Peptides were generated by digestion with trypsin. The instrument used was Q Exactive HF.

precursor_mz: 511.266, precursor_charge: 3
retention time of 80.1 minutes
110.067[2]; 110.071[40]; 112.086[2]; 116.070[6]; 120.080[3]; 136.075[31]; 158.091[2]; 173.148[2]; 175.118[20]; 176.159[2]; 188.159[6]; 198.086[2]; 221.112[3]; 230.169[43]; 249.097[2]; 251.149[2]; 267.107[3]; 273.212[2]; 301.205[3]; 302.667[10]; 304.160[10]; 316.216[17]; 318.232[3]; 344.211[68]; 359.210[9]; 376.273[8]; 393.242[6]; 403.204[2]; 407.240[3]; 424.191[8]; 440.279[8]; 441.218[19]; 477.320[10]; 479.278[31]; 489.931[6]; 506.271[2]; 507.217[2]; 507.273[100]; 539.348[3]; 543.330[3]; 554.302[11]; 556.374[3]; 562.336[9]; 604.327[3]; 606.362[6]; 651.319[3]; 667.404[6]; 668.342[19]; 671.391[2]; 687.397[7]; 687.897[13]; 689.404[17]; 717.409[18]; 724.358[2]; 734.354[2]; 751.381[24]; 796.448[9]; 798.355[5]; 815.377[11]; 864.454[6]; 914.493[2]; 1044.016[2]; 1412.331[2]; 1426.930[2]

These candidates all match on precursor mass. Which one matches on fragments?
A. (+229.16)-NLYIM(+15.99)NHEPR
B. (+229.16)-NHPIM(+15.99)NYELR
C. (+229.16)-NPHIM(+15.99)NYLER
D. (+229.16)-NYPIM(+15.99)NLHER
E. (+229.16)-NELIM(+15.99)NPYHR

Best fit: D

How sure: 99%
Annotation:
* 110.071 = imm H
* 112.086 = imm R-NH3
* 136.075 = imm Y
* 158.091 = y1-NH3
* 175.118 = y1
* 221.112 = y3 2+
* 230.169 = cleaved tag
* 249.097 = int HE-H2O
* 251.149 = int LH
* 267.107 = int HE
* 304.160 = y2
* 316.216 = a1
* 344.211 = b1
* 424.191 = y3-NH3
* 441.218 = y3
* 479.278 = a2
* 489.931 = precursor-CH4SO 3+
* 507.273 = b2
* 554.302 = y4
* 604.327 = b3
* 651.319 = y5-NH3
* 668.342 = y5
* 717.409 = b4
* 751.381 = y6-CH4SO
* 798.355 = y6-NH3
* 815.377 = y6
* 914.493 = b6-CH4SO